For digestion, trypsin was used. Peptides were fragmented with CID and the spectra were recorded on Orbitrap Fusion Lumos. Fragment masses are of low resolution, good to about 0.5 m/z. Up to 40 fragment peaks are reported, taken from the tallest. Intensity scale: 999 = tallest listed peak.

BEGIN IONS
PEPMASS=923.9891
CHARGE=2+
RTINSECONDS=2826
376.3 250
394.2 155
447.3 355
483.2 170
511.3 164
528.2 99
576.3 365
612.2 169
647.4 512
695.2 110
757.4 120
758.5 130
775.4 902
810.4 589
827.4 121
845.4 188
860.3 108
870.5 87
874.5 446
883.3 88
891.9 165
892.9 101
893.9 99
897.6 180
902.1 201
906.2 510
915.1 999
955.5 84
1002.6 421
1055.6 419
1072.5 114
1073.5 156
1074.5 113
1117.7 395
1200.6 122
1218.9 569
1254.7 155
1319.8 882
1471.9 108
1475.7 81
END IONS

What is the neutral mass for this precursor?
Taking the proton mass 1.00728 off the m/z and then multiplying by 2 gives 1845.964 Da.

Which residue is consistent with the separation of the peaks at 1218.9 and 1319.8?
Taking the difference yields 100.9, in agreement with threonine (T), residue mass 101.0.

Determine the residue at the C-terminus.
Lysine (K)

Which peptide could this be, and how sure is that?
- QVGSGVTTDQVQAEAK[TMT6plex] (prob. 99%)

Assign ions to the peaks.
- y1, 376.3
- y2, 447.3
- y3, 576.3
- y4, 647.4
- y5, 775.4
- y6, 874.5
- y7, 1002.6
- y8, 1117.7
- y9, 1218.9
- y10, 1319.8
- y12, 1475.7
- y14^2+, 810.4
- b6, 528.2
- b9, 845.4
- b11, 1072.5
- b12, 1200.6
- y5-H2O, 757.4
- y5-NH3, 758.5
- b6-NH3, 511.3
- b7-NH3, 612.2
- b9-H2O, 827.4
- b10-H2O, 955.5
- parent-H2O^2+, 915.1

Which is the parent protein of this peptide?
Immunoglobulin heavy constant mu (IGHM, P01871), residues 154 to 169 (shared; other genes: 1).

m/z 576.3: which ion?
m/z 576.3 is y3: the last 3 residues (EAK), charge 1+.

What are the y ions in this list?
y1, y2, y3, y4, y5, y6, y7, y8, y9, y10, y12 and y14.

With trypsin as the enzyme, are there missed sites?
There are none.